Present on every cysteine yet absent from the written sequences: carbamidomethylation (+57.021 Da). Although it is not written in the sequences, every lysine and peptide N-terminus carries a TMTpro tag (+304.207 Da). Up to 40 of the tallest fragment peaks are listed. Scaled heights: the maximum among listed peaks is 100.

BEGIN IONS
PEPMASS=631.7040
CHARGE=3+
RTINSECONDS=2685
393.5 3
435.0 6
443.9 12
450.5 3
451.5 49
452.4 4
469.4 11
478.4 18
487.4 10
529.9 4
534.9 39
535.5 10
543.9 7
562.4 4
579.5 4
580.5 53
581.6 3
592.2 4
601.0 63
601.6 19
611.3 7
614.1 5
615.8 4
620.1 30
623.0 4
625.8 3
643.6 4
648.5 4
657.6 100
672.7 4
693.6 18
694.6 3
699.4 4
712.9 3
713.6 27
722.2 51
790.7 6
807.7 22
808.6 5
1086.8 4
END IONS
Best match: HETLTSLNLEK (confidence 99%)
Calculated monoisotopic mass: 1892.0864 Da | Matched intensity: 76% | Bond coverage: 7 of 10 | Order taken from the database: H1-L4
Peak assignments: 393.5 b4^2, 435.0 b5-H2O^2, 443.9 b5^2, 451.5 y1, 452.4 y1+i, 478.4 b6-H2O^2, 487.4 b6^2, 534.9 b7-H2O^2, 543.9 b7^2, 562.4 y2-H2O, 580.5 y2, 581.6 y2+i, 601.0 b8^2, 648.5 b9-H2O^2, 657.6 b9^2, 693.6 y3, 694.6 y3+i, 722.2 b10^2, 790.7 y4-NH3, 807.7 y4, 808.6 y4+i, 1086.8 b7

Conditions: The specimen is from Homo sapiens. Sample details: strain: Ramos; material: cells. Cleaved with trypsin. Fragmentation mode: CID. Fragments were measured at unit resolution, so match them within 0.5 m/z.